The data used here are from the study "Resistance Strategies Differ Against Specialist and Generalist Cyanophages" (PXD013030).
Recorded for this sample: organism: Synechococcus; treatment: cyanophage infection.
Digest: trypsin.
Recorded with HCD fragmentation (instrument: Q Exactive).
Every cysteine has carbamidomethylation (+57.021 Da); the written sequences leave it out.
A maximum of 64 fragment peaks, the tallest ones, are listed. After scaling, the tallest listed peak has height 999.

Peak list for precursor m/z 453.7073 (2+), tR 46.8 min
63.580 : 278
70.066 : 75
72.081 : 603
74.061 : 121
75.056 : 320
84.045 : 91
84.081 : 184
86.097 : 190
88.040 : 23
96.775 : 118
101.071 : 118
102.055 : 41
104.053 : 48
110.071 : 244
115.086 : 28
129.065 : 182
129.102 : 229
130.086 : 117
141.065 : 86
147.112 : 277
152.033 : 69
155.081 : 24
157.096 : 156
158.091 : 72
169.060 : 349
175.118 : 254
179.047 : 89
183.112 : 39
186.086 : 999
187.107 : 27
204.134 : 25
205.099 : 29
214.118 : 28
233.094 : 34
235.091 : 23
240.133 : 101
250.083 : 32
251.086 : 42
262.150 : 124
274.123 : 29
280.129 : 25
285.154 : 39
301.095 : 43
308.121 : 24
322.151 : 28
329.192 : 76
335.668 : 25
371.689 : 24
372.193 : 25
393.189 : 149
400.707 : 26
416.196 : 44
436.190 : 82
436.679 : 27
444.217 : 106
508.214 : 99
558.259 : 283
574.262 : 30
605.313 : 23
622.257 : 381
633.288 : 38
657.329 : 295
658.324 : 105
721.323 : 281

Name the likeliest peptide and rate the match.
GQVNDAM(ox)R
Conf.: 99%
Runners-up: none in contention

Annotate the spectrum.
Imm-V = 72.08; Imm-Q-NH3 = 84.05; Imm-D = 88.04; Imm-Q = 101.07; Imm-M = 104.05; a2 = 158.09; b2-NH3 = 169.06; y1 = 175.12; b2 = 186.09; int(VN) = 214.12; b3 = 285.15; y2 = 322.15; y3-CH4SO = 329.19; y3 = 393.19; y4-CH4SO = 444.22; y4 = 508.21; y5-CH4SO = 558.26; y5 = 622.26; y6-CH4SO = 657.33; y6 = 721.32